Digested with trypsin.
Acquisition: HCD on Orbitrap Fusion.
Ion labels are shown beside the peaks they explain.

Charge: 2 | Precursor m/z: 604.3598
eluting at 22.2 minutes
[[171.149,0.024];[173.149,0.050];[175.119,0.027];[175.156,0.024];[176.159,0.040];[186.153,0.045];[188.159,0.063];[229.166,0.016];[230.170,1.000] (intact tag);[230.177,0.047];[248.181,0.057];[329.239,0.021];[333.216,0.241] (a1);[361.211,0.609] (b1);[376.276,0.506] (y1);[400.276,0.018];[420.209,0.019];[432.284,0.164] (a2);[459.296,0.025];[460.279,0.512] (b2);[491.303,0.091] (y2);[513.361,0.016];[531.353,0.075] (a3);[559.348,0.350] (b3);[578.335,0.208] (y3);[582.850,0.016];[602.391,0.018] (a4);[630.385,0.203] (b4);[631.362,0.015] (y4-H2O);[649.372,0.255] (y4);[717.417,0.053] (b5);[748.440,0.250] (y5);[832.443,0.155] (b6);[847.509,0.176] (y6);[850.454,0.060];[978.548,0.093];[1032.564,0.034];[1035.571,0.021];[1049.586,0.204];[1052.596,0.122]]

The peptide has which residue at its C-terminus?
K, lysine.

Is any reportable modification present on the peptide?
Yes, this peptide has a TMT 6/10/11-plex tag on the N-terminus and a TMT 6/10/11-plex tag on K7.

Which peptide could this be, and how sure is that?
[TMT6plex]-MVVASDK[TMT6plex] - near certain, 99%

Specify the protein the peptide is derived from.
Monofunctional C1-tetrahydrofolate synthase, mitochondrial (Mthfd1l, B2GUZ3), residues 631 to 637; number of other genes with the same peptide: 1.

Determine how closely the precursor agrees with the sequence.
Against the calculated m/z of 604.3597, the error is +0.2 ppm.

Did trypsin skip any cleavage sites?
There are none.

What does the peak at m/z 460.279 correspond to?
m/z 460.279 is labelled b2, which refers to the first 2 residues (MV), charge 1+.